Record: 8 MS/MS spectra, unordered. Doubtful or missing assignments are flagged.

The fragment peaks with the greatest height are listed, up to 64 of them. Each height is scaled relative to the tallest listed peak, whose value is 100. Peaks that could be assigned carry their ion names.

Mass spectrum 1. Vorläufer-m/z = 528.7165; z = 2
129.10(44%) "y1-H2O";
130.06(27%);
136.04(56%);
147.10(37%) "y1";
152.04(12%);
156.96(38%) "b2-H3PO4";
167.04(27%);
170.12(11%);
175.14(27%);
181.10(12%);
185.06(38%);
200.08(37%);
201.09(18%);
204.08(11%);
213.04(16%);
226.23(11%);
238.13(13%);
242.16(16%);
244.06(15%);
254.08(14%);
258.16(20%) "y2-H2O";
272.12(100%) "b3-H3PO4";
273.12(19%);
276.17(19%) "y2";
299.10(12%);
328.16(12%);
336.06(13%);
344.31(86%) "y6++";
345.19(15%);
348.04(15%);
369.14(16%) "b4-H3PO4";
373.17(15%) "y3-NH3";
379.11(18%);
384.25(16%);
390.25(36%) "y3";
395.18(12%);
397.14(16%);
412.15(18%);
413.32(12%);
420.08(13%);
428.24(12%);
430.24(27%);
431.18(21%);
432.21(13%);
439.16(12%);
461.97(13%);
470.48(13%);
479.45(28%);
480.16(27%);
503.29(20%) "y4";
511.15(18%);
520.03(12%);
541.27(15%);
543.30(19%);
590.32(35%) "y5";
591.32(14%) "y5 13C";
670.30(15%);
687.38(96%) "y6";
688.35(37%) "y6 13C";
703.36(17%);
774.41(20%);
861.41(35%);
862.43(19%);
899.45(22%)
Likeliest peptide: S[+79.9663]SDPSLNEK (toss-up, 55%) / SS[+79.9663]DPSLNEK (toss-up, 45%)
The fragments leave the site open.
Protein match: Phosphatidylinositol-3,5-bisphosphate 3-phosphatase MTMR3 (Mtmr3, Q8K296)
Location: 632-640

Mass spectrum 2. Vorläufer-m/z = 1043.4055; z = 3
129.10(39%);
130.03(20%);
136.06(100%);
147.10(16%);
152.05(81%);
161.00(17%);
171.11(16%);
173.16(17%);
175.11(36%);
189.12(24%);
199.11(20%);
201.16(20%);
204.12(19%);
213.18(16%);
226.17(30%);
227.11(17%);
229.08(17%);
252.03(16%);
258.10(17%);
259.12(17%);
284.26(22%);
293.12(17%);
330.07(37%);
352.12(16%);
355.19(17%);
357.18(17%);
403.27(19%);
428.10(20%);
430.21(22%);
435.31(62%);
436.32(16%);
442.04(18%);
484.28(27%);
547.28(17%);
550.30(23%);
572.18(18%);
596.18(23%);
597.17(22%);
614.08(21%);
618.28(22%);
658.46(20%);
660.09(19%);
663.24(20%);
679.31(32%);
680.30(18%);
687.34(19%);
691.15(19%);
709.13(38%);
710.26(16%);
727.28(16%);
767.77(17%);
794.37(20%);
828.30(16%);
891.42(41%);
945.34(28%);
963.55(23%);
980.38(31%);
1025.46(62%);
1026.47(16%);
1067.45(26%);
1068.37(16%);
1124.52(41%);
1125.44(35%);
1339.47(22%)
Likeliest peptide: none found

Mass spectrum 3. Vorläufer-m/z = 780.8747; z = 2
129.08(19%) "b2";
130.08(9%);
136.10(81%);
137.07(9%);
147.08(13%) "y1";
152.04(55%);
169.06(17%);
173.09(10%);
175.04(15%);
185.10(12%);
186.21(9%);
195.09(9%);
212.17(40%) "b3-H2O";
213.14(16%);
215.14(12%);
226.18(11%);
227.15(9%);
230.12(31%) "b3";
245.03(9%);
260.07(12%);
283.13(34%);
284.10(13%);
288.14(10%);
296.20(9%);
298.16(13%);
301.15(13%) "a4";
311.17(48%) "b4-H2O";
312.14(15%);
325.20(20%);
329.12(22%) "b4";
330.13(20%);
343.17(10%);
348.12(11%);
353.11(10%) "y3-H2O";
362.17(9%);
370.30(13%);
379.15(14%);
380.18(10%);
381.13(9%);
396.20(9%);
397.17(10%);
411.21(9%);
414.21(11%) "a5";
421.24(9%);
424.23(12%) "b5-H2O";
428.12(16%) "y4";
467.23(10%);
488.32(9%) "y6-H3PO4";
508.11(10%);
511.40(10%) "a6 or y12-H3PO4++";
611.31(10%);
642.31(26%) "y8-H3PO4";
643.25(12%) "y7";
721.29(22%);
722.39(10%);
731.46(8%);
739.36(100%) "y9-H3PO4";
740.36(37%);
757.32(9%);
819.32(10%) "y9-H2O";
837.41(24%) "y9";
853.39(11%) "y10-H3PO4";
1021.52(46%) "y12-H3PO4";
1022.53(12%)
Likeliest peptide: GATVLPANPPGSAGS[+79.9663]GK (likely, 80%) / GATVLPANPPGS[+79.9663]AGSGK (long shot, 15%)
The fragments leave the site open.
Protein match: Oxysterol-binding protein 1 (Osbp, Q3B7Z2)
Location: 322-338

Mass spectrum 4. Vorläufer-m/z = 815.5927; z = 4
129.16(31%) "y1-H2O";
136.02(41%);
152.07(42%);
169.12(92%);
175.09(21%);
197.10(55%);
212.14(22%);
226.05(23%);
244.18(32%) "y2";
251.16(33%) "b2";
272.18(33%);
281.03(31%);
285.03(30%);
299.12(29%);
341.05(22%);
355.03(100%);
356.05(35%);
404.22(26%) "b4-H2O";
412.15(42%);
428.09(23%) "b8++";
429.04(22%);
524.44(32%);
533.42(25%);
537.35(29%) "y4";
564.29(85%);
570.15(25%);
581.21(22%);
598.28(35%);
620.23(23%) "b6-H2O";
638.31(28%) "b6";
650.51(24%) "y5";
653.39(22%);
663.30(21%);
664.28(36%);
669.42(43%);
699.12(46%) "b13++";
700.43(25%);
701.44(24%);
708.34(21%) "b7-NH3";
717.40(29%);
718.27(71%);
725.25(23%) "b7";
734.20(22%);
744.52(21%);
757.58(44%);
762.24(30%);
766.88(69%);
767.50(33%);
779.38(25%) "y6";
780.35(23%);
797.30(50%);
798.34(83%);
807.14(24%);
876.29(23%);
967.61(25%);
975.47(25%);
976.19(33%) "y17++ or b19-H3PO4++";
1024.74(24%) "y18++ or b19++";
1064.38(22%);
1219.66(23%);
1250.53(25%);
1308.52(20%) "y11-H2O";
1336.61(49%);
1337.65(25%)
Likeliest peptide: IHNGTDSENDEPSNANAS[+79.9663]DSESEELHRPK (toss-up, 50%) / IHNGTDSENDEPSNANASDS[+79.9663]ESEELHRPK (long shot, 25%) / IHNGTDSENDEPSNANASDSES[+79.9663]EELHRPK (long shot, 15%) / IHNGTDSENDEPS[+79.9663]NANASDSESEELHRPK (long shot, 10%)
The fragments leave the site open.
Protein match: Protein IWS1 homolog (Iws1, Q8C1D8)
Location: 63-91

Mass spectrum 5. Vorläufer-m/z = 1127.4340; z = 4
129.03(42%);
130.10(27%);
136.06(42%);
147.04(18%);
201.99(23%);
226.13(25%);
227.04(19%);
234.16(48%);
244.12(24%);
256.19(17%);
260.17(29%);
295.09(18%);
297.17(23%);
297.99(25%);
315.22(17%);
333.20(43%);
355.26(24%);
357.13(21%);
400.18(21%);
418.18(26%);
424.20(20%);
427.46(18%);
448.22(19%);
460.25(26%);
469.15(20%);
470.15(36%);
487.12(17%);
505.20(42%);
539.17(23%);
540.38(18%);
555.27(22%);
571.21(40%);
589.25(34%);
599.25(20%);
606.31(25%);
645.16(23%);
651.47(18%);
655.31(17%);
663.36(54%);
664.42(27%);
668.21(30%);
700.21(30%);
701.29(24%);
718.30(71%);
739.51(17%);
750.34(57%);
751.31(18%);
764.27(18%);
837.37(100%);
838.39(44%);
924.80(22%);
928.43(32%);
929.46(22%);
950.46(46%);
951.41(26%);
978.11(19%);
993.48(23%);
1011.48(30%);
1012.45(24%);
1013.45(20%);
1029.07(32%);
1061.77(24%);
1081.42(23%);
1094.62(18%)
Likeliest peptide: unassigned

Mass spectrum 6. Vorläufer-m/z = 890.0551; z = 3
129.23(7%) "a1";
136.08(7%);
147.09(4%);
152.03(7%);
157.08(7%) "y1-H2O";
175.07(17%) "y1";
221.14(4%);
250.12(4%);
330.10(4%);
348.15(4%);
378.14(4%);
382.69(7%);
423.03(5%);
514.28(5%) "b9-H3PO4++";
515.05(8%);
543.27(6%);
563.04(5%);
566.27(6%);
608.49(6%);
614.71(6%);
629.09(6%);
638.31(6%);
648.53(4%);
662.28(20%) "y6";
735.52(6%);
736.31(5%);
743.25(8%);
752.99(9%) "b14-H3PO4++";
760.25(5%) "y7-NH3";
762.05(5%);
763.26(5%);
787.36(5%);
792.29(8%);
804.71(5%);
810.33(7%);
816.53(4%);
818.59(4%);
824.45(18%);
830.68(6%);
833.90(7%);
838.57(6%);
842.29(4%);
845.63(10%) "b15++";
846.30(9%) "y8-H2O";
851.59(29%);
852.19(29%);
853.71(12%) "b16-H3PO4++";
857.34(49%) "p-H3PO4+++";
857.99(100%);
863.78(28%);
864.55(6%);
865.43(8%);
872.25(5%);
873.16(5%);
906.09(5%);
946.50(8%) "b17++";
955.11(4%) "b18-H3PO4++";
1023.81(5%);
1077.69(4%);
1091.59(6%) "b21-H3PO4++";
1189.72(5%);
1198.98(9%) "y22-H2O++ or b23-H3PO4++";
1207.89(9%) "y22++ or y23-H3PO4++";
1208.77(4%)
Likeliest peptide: RPKPERPPS[+79.9663]TSSSDSDSDSGEVDR (toss-up, 45%) / RPKPERPPSTS[+79.9663]SSDSDSDSGEVDR (long shot, 15%) / RPKPERPPSTSS[+79.9663]SDSDSDSGEVDR (long shot, 15%) / RPKPERPPSTSSS[+79.9663]DSDSDSGEVDR (long shot, 10%)
The fragments leave the site open.
Protein match: Hepatoma-derived growth factor-related protein 2 (Hdgfl2, Q3UMU9)
Location: 293-316

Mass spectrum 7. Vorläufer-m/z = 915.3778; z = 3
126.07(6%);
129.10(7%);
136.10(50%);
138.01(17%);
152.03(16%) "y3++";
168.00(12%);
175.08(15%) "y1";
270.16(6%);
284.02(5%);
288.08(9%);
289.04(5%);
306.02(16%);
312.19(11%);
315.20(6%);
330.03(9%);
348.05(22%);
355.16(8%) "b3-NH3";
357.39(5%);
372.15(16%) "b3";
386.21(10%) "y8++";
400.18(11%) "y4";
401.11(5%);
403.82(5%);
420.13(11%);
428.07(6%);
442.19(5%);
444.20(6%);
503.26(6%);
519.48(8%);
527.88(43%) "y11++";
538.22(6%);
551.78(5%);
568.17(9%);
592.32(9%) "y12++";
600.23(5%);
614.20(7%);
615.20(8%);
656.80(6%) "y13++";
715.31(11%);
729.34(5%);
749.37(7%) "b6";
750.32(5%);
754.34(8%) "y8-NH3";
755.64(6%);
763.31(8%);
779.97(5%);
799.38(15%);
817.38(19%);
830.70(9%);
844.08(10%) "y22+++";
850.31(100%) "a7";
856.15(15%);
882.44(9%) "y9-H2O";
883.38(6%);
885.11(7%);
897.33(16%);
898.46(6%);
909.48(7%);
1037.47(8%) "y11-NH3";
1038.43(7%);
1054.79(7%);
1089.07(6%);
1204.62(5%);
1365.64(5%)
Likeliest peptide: SQRPS[+79.9663]LEEES[+79.9663]EEEPGEGGTRPGAR (very likely, 95%)
Monoisotopic mass: 2743.1124 Da
Error: -0.3 ppm
Protein match: Protein phosphatase 1 regulatory subunit 3E (Ppp1r3e, Q8BRJ4)
Location: 29-52

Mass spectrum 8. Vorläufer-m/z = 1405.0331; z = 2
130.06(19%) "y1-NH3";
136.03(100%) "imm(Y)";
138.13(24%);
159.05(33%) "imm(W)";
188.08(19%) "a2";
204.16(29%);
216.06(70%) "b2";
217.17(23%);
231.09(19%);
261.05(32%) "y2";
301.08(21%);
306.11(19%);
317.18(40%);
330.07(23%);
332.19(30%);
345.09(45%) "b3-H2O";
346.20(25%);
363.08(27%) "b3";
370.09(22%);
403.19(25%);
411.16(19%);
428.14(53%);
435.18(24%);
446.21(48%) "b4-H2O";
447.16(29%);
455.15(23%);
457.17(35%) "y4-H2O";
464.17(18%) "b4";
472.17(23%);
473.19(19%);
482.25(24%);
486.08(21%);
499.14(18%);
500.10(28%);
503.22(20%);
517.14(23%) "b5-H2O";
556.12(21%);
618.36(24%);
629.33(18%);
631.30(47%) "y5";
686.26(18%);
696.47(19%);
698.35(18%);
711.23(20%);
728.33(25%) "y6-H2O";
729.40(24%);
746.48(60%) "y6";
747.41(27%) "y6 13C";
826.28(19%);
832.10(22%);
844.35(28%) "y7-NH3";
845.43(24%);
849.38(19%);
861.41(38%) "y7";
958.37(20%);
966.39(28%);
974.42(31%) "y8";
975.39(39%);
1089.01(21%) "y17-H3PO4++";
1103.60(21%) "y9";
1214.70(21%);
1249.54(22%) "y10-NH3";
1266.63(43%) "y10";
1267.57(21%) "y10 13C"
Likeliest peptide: NTFTAWS[+79.9663]EEDS[+79.9663]DYEIDDRDVNK (very likely, 90%)
Monoisotopic mass: 2808.0477 Da
Error: +1.4 ppm
Protein match: La-related protein 1 (Larp1, Q6ZQ58)
Location: 598-619

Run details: The sample comes from Mus musculus. Measured on Orbitrap Fusion Lumos. Fragments were measured at unit resolution, so match them within 0.5 m/z.